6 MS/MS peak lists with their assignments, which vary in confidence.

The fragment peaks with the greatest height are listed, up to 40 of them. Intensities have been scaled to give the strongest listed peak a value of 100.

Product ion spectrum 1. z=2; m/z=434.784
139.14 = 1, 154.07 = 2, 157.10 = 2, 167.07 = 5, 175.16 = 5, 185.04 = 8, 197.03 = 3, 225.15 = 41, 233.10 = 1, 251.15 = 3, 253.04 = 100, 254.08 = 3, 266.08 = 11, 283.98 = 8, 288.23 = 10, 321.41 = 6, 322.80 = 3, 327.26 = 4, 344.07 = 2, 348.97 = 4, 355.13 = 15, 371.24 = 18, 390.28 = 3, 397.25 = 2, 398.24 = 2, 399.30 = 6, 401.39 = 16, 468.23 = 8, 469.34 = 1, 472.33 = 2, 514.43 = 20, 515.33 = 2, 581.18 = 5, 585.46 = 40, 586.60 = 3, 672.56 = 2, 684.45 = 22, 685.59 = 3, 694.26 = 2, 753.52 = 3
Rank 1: (+26.02)-ASVALLLR
Conf.: likely, 75%
Neutral mass: 867.553 Da
Peak identities: 585.46: y5; 684.45: y6; 514.43: y4; 401.39: y3; 355.13: b4; 266.08: b3-H2O; 288.23: y2; 283.98: b3; 468.23: b5; 185.04: b2; 167.07: b2-H2O; 581.18: b6; 175.16: y1; 327.26: a4; 586.60: y5 iso1; 753.52: y7-H2O; 685.59: y6 iso1; 515.33: y4 iso1; 469.34: b5 iso1

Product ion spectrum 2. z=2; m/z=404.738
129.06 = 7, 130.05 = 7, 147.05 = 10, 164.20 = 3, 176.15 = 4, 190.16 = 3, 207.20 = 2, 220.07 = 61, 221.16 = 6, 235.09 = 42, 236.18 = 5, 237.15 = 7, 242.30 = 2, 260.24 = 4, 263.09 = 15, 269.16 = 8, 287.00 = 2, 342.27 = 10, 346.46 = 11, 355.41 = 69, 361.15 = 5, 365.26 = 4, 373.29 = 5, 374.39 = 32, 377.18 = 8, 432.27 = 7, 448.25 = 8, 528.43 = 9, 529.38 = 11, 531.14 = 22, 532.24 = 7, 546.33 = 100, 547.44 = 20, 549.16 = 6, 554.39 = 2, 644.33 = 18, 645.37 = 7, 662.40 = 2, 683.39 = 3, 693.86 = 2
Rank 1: (+26.02)-VHNATIK
Conf.: very likely, 90%
Intensity explained: 50%
Source protein: Small ribosomal subunit protein bS20 (rpsT, P21477)
Location: 19-25
Neutral mass: 807.461 Da
Peak identities: 546.33: y5; 235.09: a2; 547.44: y5 iso1; 644.33: b6-H2O; 263.09: b2; 529.38: y5-NH3; 342.27: y6++; 147.05: y1; 448.25: b4; 377.18: b3; 432.27: y4; 129.06: y1-H2O; 549.16: b5; 361.15: y3; 260.24: y2; 683.39: y6; 662.40: b6

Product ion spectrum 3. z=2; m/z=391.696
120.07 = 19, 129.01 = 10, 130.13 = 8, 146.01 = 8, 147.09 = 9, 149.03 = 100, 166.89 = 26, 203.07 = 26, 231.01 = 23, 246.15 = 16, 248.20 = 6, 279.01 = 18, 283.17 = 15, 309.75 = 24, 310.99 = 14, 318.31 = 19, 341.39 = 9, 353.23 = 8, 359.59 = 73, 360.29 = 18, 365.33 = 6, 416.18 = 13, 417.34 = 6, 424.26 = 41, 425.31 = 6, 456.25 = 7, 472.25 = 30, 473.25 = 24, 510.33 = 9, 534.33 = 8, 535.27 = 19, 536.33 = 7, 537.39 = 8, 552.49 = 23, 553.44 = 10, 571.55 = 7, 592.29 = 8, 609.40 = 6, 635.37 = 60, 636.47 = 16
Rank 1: (+26.02)-FGQGGYK
Conf.: very likely, 90%
Intensity explained: 32%
Source protein: DNA topoisomerase 4 subunit B (parE, Q59192)
Location: 106-112
Neutral mass: 781.377 Da
Peak identities: 424.26: y4; 203.07: a2; 552.49: y5; 231.01: b2; 120.07: imm(F); 535.27: y5-NH3; 416.18: b4; 553.44: y5 iso1; 129.01: y1-H2O; 147.09: y1; 592.29: y6-NH3; 534.33: y5-H2O; 146.01: a1; 536.33: y5-NH3 iso1; 456.25: b5-NH3; 609.40: y6; 425.31: y4 iso1

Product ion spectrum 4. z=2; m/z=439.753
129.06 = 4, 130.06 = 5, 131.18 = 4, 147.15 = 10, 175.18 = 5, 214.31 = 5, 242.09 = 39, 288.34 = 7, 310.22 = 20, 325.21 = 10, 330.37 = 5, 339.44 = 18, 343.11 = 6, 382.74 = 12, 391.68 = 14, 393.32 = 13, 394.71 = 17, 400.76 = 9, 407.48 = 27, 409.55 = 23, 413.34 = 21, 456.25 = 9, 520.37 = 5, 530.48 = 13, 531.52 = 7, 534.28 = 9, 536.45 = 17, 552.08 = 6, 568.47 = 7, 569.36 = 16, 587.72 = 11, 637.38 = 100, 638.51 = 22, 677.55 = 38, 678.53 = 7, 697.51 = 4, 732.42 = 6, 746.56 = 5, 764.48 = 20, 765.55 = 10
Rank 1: (+26.02)-SQTILYK
Conf.: very likely, 85%
Intensity explained: 45%
Source protein: Small ribosomal subunit protein uS7 (rpsG, P21469)
Location: 39-45
Neutral mass: 877.491 Da
Peak identities: 637.38: y5; 242.09: b2; 638.51: y5 iso1; 310.22: y2; 536.45: y4; 569.36: b5; 147.15: y1; 325.21: b3-H2O; 456.25: b4; 343.11: b3; 732.42: b6; 130.06: y1-NH3; 129.06: y1-H2O

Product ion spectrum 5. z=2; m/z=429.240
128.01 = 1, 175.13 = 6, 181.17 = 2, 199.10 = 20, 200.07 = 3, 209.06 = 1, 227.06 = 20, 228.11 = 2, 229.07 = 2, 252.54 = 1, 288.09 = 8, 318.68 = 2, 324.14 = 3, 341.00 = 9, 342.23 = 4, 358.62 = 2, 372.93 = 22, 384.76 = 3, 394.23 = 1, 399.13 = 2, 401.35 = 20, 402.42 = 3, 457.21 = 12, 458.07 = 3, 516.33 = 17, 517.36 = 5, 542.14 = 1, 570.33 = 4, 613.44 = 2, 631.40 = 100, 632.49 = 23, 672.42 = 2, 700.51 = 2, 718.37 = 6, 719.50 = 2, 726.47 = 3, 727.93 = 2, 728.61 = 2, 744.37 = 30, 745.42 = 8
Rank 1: (+26.02)-ISDDIIR
Conf.: toss-up, 60%
Neutral mass: 856.465 Da
Peak identities: 631.40: y5; 632.49: y5 iso1; 227.06: b2; 401.35: y3; 199.10: a2; 516.33: y4; 457.21: b4; 288.09: y2; 175.13: y1; 718.37: y6; 517.36: y4 iso1; 570.33: b5; 342.23: b3; 324.14: b3-H2O; 402.42: y3 iso1; 458.07: b4 iso1; 700.51: y6-H2O; 719.50: y6 iso1

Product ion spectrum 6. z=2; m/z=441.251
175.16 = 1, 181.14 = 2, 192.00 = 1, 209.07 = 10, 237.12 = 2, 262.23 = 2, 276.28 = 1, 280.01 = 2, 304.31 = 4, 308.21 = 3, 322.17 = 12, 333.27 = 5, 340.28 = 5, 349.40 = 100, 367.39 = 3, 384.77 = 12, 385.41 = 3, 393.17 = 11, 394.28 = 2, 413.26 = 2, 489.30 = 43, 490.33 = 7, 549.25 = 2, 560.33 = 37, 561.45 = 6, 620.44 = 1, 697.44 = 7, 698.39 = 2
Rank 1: IAHAGVASR
Conf.: near certain, 99%
Intensity explained: 89%
Source protein: Ribosomal large subunit pseudouridine synthase B (rluB, P35159)
Location: 8-16
Neutral mass: 880.487 Da
Specificity: one end was not made by the enzyme
Peak identities: 349.40: y7++; 489.30: y5; 560.33: y6; 322.17: b3; 384.77: y8++; 393.17: b4; 490.33: y5 iso1; 697.44: y7; 561.45: y6 iso1; 340.28: y7-H2O++; 333.27: y3; 304.31: b3-H2O; 549.25: b6; 394.28: b4 iso1; 698.39: y7 iso1; 175.16: y1

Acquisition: Source organism: Bacillus subtilis subsp. subtilis str. 168. The study looks for new ribosome rescue factors in Bacillus subtilis and identifies YlmH as a ribosome-associated quality control factor. Proteomics of anti-FLAG pull-downs (YlmH-FLAG, other tagged proteins and an untagged control) confirmed that YlmH co-purifies with 50S ribosomal subunit proteins. Recorded for this sample: strain: 168; material: cells; medium: LB; extract: anti-FLAG affinity pull-down, in-gel tryptic digest. Protein cleavage by trypsin. Analysis was carried out on Q Exactive Plus. Fragment tolerance: 0.5 m/z.